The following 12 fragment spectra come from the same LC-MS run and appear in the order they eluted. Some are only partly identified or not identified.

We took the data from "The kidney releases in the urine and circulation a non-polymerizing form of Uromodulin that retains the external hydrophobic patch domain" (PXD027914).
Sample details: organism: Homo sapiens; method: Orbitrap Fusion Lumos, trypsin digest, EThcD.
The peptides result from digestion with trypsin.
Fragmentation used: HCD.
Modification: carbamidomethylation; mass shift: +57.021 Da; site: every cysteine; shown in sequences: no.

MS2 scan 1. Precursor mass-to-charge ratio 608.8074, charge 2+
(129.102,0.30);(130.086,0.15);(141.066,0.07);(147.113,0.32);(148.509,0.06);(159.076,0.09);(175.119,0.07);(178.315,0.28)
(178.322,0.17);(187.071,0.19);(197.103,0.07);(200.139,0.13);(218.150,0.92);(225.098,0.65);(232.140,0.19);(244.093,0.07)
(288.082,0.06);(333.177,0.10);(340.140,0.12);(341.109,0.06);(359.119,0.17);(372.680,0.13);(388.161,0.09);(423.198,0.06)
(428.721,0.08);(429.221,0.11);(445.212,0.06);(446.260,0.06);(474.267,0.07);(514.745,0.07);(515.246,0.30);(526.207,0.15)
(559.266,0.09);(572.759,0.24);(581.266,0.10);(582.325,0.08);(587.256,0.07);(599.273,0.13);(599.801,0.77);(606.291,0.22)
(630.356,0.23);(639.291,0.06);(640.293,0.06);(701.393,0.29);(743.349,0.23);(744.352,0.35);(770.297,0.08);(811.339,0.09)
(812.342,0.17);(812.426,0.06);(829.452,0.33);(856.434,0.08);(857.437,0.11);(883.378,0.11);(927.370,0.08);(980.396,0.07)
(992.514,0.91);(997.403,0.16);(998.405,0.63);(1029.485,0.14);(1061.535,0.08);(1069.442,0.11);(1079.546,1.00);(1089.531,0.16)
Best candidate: HSYQAGVLEGR
Est. probability: 99%
Other contenders: none found
Modifications: none; Chemical formula: C52H81N17O17; Precursor mass error: +0.5 ppm; Neutral mass: 1215.600 Da
Marked peaks:
175.119,y1
197.103,a2
225.098,b2
232.140,y2
388.161,b3
428.721,b8^2+
474.267,y4
587.256,b5
599.801,p-H2O^2+
630.356,y6
701.393,y7
743.349,b7
812.426,y8-NH3
829.452,y8
856.434,b8
992.514,y9
1061.535,y10-H2O
1079.546,y10
Probable co-eluting peptide: ADGDLHCLDAK, 2+, precursor 607.78. Ions: y1 147.113, b2 187.071, y2 218.150, b3 244.093, y3 333.177, b4 359.119, y4 446.260, y5 606.291, b9 997.403

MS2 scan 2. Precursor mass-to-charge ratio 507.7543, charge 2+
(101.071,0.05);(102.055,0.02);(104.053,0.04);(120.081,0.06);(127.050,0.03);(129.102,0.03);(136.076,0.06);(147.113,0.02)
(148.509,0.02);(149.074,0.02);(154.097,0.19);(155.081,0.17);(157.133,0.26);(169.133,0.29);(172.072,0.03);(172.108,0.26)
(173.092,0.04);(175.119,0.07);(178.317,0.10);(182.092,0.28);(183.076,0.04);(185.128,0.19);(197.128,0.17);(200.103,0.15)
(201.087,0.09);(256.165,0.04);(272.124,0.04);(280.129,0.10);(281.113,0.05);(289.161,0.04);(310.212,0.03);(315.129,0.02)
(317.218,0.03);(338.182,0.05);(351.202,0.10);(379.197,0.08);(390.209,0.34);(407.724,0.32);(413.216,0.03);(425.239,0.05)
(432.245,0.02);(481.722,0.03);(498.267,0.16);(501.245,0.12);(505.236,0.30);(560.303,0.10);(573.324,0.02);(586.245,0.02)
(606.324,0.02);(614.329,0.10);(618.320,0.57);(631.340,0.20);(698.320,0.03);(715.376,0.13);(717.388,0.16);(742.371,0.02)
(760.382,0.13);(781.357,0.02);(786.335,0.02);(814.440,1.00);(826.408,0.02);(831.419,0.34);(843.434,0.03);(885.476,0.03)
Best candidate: GNQTLYYR
Est. probability: 90%
Other contenders: none found
Modifications: none; Chemical formula: C45H67N13O14; Precursor mass error: +1.0 ppm; Neutral mass: 1013.494 Da
Marked peaks:
101.071,imm. Q
136.076,imm. Y
172.072,b2
175.119,y1
338.182,y2
413.216,y6-H2O^2+
501.245,y3
614.329,y4
715.376,y5
826.408,y6-NH3
843.434,y6

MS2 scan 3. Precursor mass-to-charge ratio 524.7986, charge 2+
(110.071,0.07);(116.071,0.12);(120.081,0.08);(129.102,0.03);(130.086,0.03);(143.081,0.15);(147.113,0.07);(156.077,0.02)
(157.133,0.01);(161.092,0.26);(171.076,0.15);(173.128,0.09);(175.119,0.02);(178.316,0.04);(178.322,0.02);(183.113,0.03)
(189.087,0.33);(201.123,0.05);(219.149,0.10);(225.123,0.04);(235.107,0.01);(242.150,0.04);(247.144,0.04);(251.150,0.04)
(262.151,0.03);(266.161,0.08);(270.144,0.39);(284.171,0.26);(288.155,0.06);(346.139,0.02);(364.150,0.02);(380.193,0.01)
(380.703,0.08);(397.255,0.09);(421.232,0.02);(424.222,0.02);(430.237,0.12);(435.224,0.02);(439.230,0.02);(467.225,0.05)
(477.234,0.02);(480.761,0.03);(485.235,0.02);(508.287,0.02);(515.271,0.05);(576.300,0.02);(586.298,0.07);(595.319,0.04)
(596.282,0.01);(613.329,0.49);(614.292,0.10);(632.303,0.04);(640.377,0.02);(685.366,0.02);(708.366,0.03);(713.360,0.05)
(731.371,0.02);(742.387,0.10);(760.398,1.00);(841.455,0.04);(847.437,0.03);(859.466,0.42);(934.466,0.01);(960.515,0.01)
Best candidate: ALRGELFSR
Est. probability: 90%
Other contenders: none found
Modifications: none; Chemical formula: C46H77N15O13; Precursor mass error: +0.1 ppm; Neutral mass: 1047.583 Da
Marked peaks:
120.081,imm. F
157.133,a2
175.119,y1
262.151,y2
424.222,y7-NH3^2+
480.761,y8-NH3^2+
640.377,b6
708.366,y6
847.437,y7-NH3
960.515,y8-NH3
Probable co-eluting peptide: STVFSELHK, 2+, precursor 524.28. Ions: y1 147.113, b2 189.087, y2 284.171, b3 288.155, y3 397.255, b4 435.224, y5 613.329, y6 760.398, y7 859.466

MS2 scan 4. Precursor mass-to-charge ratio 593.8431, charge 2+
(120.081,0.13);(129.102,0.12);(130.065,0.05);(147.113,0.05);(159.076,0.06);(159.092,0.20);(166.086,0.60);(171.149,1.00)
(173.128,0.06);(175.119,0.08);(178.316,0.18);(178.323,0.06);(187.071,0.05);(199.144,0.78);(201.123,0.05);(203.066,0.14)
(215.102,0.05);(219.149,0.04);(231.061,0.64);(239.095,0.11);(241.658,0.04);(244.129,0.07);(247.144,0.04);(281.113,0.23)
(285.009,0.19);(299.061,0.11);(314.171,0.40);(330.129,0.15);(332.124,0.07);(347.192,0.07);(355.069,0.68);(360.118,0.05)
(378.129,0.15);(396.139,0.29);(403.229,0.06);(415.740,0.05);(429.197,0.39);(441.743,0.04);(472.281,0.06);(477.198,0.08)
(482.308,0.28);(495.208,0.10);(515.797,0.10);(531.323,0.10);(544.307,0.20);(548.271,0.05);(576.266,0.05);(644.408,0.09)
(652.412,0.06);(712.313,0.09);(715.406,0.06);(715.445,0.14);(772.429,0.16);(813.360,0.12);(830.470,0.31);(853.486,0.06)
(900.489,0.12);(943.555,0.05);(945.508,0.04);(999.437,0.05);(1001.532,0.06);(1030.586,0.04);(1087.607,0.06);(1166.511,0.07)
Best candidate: VGSIDAIKVER
Est. probability: 99%
Other contenders: none found
Modifications: none; Chemical formula: C51H91N15O17; Precursor mass error: -0.1 ppm; Neutral mass: 1185.672 Da
Marked peaks:
129.102,a2
175.119,y1
244.129,b3
403.229,y3
415.740,y7^2+
472.281,y8^2+
515.797,y9^2+
531.323,y4
544.307,y10^2+
644.408,y5
715.445,y6
830.470,y7
943.555,y8
1030.586,y9
1087.607,y10

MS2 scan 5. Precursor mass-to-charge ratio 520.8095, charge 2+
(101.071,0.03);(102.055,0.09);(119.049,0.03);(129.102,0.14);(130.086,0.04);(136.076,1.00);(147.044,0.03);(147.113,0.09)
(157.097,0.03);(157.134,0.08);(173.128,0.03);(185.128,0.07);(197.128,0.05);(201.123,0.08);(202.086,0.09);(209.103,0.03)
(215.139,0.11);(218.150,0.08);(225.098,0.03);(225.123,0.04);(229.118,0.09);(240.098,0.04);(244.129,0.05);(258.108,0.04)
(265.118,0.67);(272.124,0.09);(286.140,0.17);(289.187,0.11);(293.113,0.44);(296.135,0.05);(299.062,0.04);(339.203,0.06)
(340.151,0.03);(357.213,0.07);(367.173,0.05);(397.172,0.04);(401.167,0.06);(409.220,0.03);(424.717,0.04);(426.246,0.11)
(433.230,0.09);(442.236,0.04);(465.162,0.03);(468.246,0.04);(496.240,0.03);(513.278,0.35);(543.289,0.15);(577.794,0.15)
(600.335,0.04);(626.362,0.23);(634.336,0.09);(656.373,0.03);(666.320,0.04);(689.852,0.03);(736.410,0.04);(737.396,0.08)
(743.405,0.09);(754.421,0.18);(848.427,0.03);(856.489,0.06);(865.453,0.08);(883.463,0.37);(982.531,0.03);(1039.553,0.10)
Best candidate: ALLSLPNNAK
Est. probability: 90%
Other contenders: none found
Modifications: none; Chemical formula: C46H81N13O14; Precursor mass error: +1.8 ppm; Neutral mass: 1039.604 Da
Marked peaks:
129.102,y1-H2O
130.086,y1-NH3
147.113,y1
157.134,a2
185.128,b2
201.123,y2-NH3
218.150,y2
543.289,y5
656.373,y6
743.405,y7
856.489,y8

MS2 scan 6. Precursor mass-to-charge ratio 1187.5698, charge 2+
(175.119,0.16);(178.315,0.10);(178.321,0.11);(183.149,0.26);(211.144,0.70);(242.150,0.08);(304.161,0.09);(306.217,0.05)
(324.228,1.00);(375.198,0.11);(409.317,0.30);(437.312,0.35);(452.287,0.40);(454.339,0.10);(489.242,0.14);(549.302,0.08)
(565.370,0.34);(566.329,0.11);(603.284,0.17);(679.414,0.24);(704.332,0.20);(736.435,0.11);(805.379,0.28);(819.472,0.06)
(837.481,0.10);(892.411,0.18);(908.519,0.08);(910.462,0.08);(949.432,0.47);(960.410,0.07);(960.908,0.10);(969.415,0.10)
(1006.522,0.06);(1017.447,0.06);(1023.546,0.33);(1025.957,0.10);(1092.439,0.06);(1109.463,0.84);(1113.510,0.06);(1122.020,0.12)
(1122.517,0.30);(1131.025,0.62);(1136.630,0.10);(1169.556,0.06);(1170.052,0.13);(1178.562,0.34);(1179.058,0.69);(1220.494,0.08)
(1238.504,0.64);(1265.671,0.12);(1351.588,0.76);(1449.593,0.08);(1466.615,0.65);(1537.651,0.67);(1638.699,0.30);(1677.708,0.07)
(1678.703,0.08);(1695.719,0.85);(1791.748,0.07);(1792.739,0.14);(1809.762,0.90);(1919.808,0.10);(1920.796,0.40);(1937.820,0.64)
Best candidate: IPLIQNGTADIECGSTTNNAER
Est. probability: 50%
Other contenders: IPLIQNGTADLECGSTTNNAER, probability 50%
Mass alone cannot separate the I and L versions.
Neutral mass: 2373.125 Da
Marked peaks for the leading candidate:
175.119,y1
183.149,a2
211.144,b2
242.150,int(IQ)
304.161,y2
306.217,b3-H2O
324.228,b3
375.198,y3
409.317,a4
437.312,b4
452.287,int(PLIQ)
489.242,y4
565.370,b5
566.329,int(PLIQN)
603.284,y5
679.414,b6
704.332,y6
736.435,b7
805.379,y7
819.472,b8-H2O
837.481,b8
892.411,y8
908.519,b9
949.432,y9
960.410,y18-H2O^2+
960.908,y18-NH3^2+
969.415,y18^2+
1006.522,b10-NH3
1017.447,y19-NH3^2+
1023.546,b10
1025.957,y19^2+
1092.439,y10-NH3
1109.463,y10
1122.020,y21-H2O^2+
1122.517,y21-NH3^2+
1131.025,y21^2+
1136.630,b11
1178.562,p-H2O^2+
1179.058,p-NH3^2+
1220.494,y11-H2O
1238.504,y11
1265.671,b12
1351.588,y12
1449.593,y13-NH3
1466.615,y13
1537.651,y14
1638.699,y15
1677.708,y16-H2O
1678.703,y16-NH3
1695.719,y16
1791.748,y17-H2O
1792.739,y17-NH3
1809.762,y17
1919.808,y18-H2O
1920.796,y18-NH3
1937.820,y18

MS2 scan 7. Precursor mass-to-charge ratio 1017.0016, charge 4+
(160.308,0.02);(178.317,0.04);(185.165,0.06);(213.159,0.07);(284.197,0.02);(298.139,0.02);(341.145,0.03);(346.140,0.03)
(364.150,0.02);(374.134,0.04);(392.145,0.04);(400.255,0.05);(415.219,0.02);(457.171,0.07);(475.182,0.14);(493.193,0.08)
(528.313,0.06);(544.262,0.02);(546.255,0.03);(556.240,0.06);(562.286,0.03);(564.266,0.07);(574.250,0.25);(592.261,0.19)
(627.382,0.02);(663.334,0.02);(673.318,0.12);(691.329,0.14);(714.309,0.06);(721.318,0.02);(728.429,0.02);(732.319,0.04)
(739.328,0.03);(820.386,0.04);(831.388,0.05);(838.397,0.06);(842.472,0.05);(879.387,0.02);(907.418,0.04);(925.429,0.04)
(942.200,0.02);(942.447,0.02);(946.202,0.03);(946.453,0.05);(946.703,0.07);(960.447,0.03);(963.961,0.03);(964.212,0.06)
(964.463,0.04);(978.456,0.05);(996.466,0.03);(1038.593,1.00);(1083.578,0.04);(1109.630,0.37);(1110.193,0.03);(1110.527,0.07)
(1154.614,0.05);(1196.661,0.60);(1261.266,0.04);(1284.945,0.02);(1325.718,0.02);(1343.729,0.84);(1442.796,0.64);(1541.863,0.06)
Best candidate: VIAPDQIGFCTSSKPDHYQYSFQQLATNTHQLLEK
Est. probability: 60%
Other contenders: something unlisted, probability 40%
Neutral mass: 4063.977 Da
Marked peaks:
185.165,a2
213.159,b2
284.197,b3
946.202,y32^4+
946.453,y32^4+ isotope
946.703,y32^4+ 2nd isotope
963.961,y33^4+
964.212,y33^4+ isotope
964.463,y33^4+ 2nd isotope
1083.578,y9
1110.193,y28^3+
1110.527,y28^3+ isotope
1154.614,y10
1261.266,y32^3+
1284.945,y33^3+
Probable co-eluting peptide: EFDTVVFSAPVNTVQGPVK, 2+, precursor 1017.53. Ions: b3 392.145, y4 400.255, b4 493.193, y5 528.313, b5 592.261, y6 627.382, b6 691.329, y7 728.429, b7 838.397, y8 842.472, b8 925.429, b9 996.466, y10 1038.593, y11 1109.630, y12 1196.661, y13 1343.729, y14 1442.796, y15 1541.863

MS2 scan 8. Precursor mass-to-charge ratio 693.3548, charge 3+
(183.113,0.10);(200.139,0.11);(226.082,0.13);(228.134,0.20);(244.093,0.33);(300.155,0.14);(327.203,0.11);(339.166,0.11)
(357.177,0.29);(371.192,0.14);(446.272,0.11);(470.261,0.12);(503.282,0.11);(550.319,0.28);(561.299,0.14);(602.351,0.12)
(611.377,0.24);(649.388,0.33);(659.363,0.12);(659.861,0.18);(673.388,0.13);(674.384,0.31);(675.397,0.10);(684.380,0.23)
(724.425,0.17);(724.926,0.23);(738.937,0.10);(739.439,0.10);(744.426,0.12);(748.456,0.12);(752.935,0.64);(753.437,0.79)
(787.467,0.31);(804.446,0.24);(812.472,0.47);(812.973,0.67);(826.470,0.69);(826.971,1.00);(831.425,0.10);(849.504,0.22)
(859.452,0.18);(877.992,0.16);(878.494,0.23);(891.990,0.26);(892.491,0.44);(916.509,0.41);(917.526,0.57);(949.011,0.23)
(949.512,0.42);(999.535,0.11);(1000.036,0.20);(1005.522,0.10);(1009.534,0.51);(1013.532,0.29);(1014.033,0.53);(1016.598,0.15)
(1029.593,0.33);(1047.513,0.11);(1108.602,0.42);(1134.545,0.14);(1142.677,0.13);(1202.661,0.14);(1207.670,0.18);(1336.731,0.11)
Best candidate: EYLSGPLALSGMDAAVENIK
Est. probability: 90%
Other contenders: none found
Modifications: none; Chemical formula: C91H148N22O31S; Precursor mass error: +1.2 ppm; Neutral mass: 2077.043 Da
Marked peaks:
503.282,y4
602.351,y5
673.388,y6
744.426,y7
831.425,b8
859.452,y8
1013.532,b10-H2O
1047.513,y10
1134.545,y11
Probable co-eluting peptide: ALDAVIESVTGALK, 2+, precursor 693.90. Ions: b3 300.155, b4 371.192, b5 470.261, y8 804.446, y9 917.526, b10 999.535, y10 1016.598, y12 1202.661

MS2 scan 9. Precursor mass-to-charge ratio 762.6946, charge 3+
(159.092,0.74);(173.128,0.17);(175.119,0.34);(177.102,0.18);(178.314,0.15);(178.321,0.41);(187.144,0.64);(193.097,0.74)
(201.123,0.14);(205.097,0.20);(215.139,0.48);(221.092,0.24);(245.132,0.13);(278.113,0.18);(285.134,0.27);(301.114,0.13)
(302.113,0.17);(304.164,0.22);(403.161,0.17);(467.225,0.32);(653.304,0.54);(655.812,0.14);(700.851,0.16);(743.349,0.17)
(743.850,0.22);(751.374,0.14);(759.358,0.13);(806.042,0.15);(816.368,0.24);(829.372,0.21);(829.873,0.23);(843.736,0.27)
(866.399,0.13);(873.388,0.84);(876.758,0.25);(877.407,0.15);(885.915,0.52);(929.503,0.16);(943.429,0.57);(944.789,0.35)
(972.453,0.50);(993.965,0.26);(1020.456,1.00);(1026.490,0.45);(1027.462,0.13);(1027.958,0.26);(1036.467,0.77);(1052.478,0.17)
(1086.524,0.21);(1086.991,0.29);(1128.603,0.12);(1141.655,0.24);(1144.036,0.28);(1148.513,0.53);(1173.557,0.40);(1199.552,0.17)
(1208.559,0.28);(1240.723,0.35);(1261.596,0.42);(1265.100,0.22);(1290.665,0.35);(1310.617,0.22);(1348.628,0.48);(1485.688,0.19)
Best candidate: LTWDLGDHSLQFGYWYER
Est. probability: 99%
Other contenders: none found
Modifications: none; Chemical formula: C108H144N26O30; Precursor mass error: +3.4 ppm; Neutral mass: 2285.062 Da
Marked peaks:
159.092,imm. W
173.128,int(SL-CO)
175.119,y1
177.102,int(FG-CO)
187.144,a2
193.097,int(GY-CO)
201.123,int(SL)
205.097,int(FG)
215.139,b2
221.092,int(GY)
302.113,int(WD)
304.164,y2
403.161,int(TWD)
467.225,y3
653.304,y4
743.349,y11^2+
743.850,y11^2+ isotope
816.368,y5
829.372,y13^2+
829.873,y13^2+ isotope
873.388,y6
877.407,y14-NH3^2+
885.915,y14^2+
943.429,y15^2+
1020.456,y7
1027.462,y16-H2O^2+
1027.958,y16-NH3^2+
1036.467,y16^2+
1086.991,y17^2+
1148.513,y8
1261.596,y9
1348.628,y10
1485.688,y11

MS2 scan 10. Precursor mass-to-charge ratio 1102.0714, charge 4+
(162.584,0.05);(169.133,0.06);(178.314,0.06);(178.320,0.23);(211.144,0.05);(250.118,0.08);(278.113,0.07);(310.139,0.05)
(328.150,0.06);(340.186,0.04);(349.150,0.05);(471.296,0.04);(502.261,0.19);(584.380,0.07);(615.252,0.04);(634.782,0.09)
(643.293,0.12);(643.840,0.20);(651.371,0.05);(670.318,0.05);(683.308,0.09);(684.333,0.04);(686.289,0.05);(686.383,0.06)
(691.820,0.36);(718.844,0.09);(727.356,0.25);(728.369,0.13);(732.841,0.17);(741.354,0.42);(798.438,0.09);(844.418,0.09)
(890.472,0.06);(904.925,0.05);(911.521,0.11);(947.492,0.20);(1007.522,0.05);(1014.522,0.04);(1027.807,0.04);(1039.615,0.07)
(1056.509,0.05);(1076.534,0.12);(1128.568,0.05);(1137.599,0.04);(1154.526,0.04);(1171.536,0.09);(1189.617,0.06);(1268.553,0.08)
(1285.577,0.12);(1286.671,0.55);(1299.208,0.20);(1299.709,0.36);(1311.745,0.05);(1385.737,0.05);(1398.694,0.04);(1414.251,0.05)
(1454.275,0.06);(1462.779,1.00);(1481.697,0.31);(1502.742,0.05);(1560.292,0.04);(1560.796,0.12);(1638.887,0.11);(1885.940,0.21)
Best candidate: NYAEHAKELDNPVPTEPLLFIKPGSCVVPLEGGFAIPTER
Est. probability: 99%
Other contenders: none found
Modifications: only the fixed ones; Chemical formula: C200H310N50O60S; Precursor mass error: +2.3 ppm; Neutral mass: 4404.256 Da
Marked peaks:
211.144,int(PL)
250.118,a2
278.113,b2
310.139,int(PTE-H2O)
328.150,int(PTE)
340.186,int(EPL)
349.150,b3
471.296,int(PLLF)
502.261,y4
584.380,int(PLLFI)
615.252,b5
634.782,b11-NH3^2+
643.293,b11^2+
643.840,y12^2+
651.371,int(PTEPLL)
683.308,b12-NH3^2+
686.289,b6
686.383,y6
691.820,b12^2+
732.841,b13-NH3^2+
741.354,b13^2+
890.472,y8
904.925,b16^2+
947.492,y9
1007.522,y19^2+
1056.509,b9
1076.534,y10
1137.599,y21^2+
1171.536,b10
1189.617,y11
1268.553,b11-NH3
1285.577,b11
1286.671,y12
1299.208,y24^2+
1299.709,y24^2+ isotope
1385.737,y13
1414.251,y26^2+
1454.275,y27-NH3^2+
1462.779,y27^2+
1481.697,b13
1560.292,b28^2+
1560.796,b28^2+ isotope
1885.940,y18

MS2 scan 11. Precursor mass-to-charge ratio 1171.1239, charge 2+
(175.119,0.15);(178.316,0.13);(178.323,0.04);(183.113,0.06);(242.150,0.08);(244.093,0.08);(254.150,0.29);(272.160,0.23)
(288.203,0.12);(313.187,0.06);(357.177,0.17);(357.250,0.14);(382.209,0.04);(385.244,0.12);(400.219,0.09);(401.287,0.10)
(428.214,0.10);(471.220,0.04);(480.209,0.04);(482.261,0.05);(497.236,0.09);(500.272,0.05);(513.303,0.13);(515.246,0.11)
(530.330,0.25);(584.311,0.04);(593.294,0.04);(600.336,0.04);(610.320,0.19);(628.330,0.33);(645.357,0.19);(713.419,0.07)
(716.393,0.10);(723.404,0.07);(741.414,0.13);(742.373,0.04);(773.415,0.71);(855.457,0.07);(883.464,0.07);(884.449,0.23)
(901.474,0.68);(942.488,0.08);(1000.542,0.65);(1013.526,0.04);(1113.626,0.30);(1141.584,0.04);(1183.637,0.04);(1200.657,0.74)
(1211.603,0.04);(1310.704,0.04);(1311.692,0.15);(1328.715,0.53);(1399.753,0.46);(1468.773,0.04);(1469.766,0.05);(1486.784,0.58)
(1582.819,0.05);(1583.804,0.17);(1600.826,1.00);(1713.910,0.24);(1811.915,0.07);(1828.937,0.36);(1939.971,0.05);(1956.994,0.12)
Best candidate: LSALQDINSAQSLVQGADEILR
Est. probability: 99%
Other contenders: none found
Modifications: none; Chemical formula: C99H169N29O36; Precursor mass error: +2.0 ppm; Neutral mass: 2340.233 Da
Marked peaks:
175.119,y1
183.113,b2-H2O
242.150,int(LQ)
244.093,int(QD)
254.150,b3-H2O
272.160,b3
288.203,y2
313.187,int(ALQ)
357.177,int(LQD)
357.250,a4
385.244,b4
400.219,int(SALQ)
401.287,y3
428.214,int(ALQD)
471.220,int(QDIN)
513.303,b5
530.330,y4
600.336,a6
610.320,b6-H2O
628.330,b6
645.357,y5
713.419,a7
716.393,y6
723.404,b7-H2O
741.414,b7
773.415,y7
855.457,b8
883.464,y8-H2O
884.449,y8-NH3
901.474,y8
942.488,b9
1000.542,y9
1013.526,b10
1113.626,y10
1141.584,b11
1183.637,y11-NH3
1200.657,y11
1310.704,y12-H2O
1311.692,y12-NH3
1328.715,y12
1399.753,y13
1468.773,y14-H2O
1469.766,y14-NH3
1486.784,y14
1582.819,y15-H2O
1583.804,y15-NH3
1600.826,y15
1713.910,y16
1811.915,b18
1828.937,y17
1939.971,y18-NH3
1956.994,y18

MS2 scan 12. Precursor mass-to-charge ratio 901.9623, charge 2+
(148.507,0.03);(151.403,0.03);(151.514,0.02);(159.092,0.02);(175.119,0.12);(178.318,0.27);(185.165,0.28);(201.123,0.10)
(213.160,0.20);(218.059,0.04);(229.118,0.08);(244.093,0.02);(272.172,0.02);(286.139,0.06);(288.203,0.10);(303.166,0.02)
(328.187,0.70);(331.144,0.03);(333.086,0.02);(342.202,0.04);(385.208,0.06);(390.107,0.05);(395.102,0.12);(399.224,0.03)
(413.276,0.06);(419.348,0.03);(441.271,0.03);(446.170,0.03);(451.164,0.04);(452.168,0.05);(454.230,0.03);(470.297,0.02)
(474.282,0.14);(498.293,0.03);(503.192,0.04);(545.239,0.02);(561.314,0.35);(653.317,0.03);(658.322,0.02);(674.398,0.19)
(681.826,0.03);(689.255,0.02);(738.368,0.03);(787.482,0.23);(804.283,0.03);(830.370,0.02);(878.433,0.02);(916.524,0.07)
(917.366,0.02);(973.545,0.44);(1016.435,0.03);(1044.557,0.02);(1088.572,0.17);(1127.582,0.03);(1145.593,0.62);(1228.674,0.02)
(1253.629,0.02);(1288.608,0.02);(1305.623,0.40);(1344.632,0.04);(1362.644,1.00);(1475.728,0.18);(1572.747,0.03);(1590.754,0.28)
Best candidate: VLDLGCGDGELLSWLR
Est. probability: 99%
Other contenders: none found
Modifications: only the fixed ones; Chemical formula: C79H127N21O25S; Precursor mass error: +3.8 ppm; Neutral mass: 1801.910 Da
Marked peaks:
159.092,imm. W
175.119,y1
185.165,a2
201.123,int(LS)
213.160,b2
218.059,int(GC)
229.118,int(LD)
286.139,int(DLG)
288.203,y2
328.187,b3
331.144,int(LGC)
333.086,int(CGD)
342.202,int(LDL)
390.107,int(GCGD)
399.224,int(LDLG)
413.276,a4
441.271,b4
446.170,int(DLGC)
470.297,a5
474.282,y3
498.293,b5
561.314,y4
653.317,y11^2+
658.322,b6
674.398,y5
681.826,y12^2+
738.368,y13^2+
787.482,y6
830.370,b8
916.524,y7
973.545,y8
1016.435,b10
1088.572,y9
1127.582,y10-H2O
1145.593,y10
1288.608,y11-NH3
1305.623,y11
1344.632,y12-H2O
1362.644,y12
1475.728,y13
1572.747,y14-H2O
1590.754,y14